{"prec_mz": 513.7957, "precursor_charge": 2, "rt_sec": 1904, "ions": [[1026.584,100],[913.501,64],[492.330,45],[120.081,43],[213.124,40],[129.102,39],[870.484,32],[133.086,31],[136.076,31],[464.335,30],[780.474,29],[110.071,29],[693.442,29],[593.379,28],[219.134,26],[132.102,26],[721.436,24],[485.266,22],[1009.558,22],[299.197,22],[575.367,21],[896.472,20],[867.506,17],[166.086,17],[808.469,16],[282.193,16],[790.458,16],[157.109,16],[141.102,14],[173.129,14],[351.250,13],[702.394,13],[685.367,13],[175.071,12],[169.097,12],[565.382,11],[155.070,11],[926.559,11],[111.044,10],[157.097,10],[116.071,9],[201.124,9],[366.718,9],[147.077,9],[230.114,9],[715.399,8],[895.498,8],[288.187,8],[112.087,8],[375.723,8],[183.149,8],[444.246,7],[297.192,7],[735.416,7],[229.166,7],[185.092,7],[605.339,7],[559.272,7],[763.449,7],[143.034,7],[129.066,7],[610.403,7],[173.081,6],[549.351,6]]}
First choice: RPAPPGRYL (prob. 90%)
Elemental formula: C47H75N15O11
Cleavages seen: 5 of 8
Taxon: Homo sapiens
Observed mass: 1025.577 Da
Fragment matches:
m/z 132.102: y1 +L
m/z 605.339: y5
m/z 702.394: y6 +P
m/z 870.484: y8 +PA
m/z 366.718: b7 2+
m/z 895.498: b8 +Y
m/z 685.367: y6-NH3
m/z 715.399: b7-NH3
m/z 1026.584: prec
m/z 112.087: immonium R-NH3
m/z 136.076: immonium Y

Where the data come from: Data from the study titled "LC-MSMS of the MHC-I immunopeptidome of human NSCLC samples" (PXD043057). The sample was prepared from Homo sapiens. Experimental condition: material: lung tumor tissue; clinical group: non-small cell lung carcinoma; extract: MHC class I immunoprecipitation (W6/32), eluted peptides. No enzymatic digestion preceded the measurement of these peptides. Mass spectrometer used: orbitrap.